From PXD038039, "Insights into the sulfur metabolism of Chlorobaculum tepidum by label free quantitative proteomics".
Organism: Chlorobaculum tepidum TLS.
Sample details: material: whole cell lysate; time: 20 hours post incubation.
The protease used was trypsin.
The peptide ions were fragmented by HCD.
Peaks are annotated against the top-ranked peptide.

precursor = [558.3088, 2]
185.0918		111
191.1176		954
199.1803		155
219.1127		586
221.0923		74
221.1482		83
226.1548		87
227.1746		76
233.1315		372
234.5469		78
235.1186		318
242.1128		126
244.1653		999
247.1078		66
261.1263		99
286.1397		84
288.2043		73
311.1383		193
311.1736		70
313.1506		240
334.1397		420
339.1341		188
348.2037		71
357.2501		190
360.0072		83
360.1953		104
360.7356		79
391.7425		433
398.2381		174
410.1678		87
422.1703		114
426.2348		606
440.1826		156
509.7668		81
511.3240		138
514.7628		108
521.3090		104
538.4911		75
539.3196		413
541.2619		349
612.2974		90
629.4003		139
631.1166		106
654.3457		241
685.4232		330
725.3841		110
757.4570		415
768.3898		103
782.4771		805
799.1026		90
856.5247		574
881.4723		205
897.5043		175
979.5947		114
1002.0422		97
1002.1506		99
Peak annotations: 244.1653 is y2 | 357.2501 is y3 | 685.4232 is y7 | 782.4771 is y8 | 391.7425 is y8++ | 897.5043 is y9 | 219.1127 is b2 | 334.1397 is b3 | 226.1548 is y2-H2O | 191.1176 is a2 | 242.1128 is internal PGS | 313.1506 is internal PGSA | 426.2348 is internal PGSAI | 539.3196 is internal PGSAII
Leading candidate: FADPGSAIIPK, confident
Formula: C52H82N12O15
Precursor error: +0.7 ppm
Backbone bonds with an ion: 5 of 10
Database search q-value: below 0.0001
Organism: Chlorobaculum tepidum
Residues the ladder does not order: F1-A2, G5-I8, P10-K11
Apparently also in the isolation window: M[+15.9949]IVQEVIIR (2+, m/z 558.82): 261.1263 is b2 | 288.2043 is y2 | 360.1953 is b3 | 629.4003 is y5 | 757.4570 is y6 | 856.5247 is y7